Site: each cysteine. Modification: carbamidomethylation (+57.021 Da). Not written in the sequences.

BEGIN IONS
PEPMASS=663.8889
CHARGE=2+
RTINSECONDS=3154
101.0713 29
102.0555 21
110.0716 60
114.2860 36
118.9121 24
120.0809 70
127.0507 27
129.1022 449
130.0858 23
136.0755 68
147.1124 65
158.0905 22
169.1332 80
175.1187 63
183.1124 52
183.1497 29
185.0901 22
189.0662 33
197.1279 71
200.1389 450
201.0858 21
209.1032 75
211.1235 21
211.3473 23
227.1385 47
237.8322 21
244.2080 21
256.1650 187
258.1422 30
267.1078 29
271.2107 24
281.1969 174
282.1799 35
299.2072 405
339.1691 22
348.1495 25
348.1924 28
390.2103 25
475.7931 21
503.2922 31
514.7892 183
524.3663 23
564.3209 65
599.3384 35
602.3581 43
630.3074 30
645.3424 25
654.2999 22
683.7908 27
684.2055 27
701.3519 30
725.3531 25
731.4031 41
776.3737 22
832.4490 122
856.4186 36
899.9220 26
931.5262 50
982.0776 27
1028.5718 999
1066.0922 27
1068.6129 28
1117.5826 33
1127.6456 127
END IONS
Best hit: AKVPVTEVLSQR
Conf.: confident
Explained intensity: 62% | Cleavages seen: 9 of 11 | From protein: Phospholipase D (AXG93_104s1030, A0A176WTE8) | Protein positions: 226-237
Interpreted peaks: immonium Q (101.0713), immonium E (102.0555), y1-NH3 (158.0905), internal VP-CO (169.1332), y1 (175.1187), b2-NH3 (183.1124), internal VP (197.1279), b2 (200.1389), a3 (271.2107), b3-H2O (281.1969), b3-NH3 (282.1799), b3 (299.2072), y3 (390.2103), y4 (503.2922), y9++ (514.7892), y10++ (564.3209), y5 (602.3581), y6 (731.4031), y7 (832.4490), y8 (931.5262), y9 (1028.5718), y10 (1127.6456)

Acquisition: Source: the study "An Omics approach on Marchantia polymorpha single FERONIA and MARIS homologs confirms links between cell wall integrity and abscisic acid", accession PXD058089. In terms of species, the sample is from Marchantia polymorpha. The enzyme used for digestion was trypsin. Measured on Q Exactive Plus (HCD).